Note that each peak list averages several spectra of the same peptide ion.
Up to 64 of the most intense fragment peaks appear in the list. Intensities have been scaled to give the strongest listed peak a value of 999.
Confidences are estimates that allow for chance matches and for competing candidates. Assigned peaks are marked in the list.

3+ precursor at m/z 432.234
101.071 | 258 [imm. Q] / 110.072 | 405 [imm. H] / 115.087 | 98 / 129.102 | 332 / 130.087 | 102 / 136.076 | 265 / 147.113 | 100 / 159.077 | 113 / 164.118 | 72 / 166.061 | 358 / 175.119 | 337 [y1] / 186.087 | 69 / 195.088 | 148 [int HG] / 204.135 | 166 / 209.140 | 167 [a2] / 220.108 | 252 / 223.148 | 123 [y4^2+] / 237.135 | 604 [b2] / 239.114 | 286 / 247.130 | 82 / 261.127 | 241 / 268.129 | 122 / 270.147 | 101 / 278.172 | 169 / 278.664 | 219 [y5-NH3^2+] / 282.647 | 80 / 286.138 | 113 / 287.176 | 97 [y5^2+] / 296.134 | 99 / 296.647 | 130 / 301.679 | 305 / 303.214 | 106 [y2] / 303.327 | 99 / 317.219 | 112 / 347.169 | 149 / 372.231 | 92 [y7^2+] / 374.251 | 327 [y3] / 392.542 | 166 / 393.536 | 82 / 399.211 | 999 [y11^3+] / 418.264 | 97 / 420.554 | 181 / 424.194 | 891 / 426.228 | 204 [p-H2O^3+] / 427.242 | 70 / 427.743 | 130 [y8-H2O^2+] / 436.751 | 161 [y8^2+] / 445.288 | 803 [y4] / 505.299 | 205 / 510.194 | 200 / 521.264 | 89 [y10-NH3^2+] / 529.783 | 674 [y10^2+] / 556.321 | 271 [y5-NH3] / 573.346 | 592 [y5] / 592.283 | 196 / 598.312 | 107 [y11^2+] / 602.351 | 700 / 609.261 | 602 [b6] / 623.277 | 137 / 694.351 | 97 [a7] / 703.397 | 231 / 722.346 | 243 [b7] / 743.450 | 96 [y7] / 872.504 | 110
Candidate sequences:
1. VHGEEGLQAAKR (near certain)
Mods: none
Formula: C54H91N19O18
Theoretical neutral mass: 1293.6789 Da
Matched intensity: 52%
Protein match: Tyrosine--tRNA ligase (tyrS, P0AGJ9)
Protein positions: 311-322
Species: Escherichia coli

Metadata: Organism of origin: Escherichia coli. The data were collected using HCD fragmentation.